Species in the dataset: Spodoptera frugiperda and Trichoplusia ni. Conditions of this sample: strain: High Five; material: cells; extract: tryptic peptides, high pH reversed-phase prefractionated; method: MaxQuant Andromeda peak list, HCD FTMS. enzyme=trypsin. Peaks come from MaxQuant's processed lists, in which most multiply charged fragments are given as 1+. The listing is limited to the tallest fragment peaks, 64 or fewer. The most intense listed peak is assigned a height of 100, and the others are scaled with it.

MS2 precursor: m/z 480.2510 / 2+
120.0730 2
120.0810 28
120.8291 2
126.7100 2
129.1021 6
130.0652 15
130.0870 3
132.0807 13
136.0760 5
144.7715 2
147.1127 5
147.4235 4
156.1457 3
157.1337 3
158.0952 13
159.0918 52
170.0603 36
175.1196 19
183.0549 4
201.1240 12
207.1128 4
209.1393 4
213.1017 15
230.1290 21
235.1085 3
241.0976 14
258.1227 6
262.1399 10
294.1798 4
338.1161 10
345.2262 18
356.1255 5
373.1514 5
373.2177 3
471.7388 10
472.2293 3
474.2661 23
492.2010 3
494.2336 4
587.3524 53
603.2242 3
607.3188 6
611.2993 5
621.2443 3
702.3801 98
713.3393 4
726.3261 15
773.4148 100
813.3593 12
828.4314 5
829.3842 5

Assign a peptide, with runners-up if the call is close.
WADLEVAR
Probability correct: 0.99

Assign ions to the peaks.
  158.0952 y1-NH3
  159.0918 imm(W)
  175.1196 y1
  230.1290 a2
  258.1227 b2
  294.1798 y5^2
  345.2262 y3
  373.1514 b3
  471.7388 prec-NH3^2
  474.2661 y4
  587.3524 y5
  702.3801 y6
  773.4148 y7

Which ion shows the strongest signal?
m/z 773.4148 is identified as y7, representing the last 7 residues (ADLEVAR), charge 1+.

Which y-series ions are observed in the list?
y1, y3, y4, y5, y6 and y7.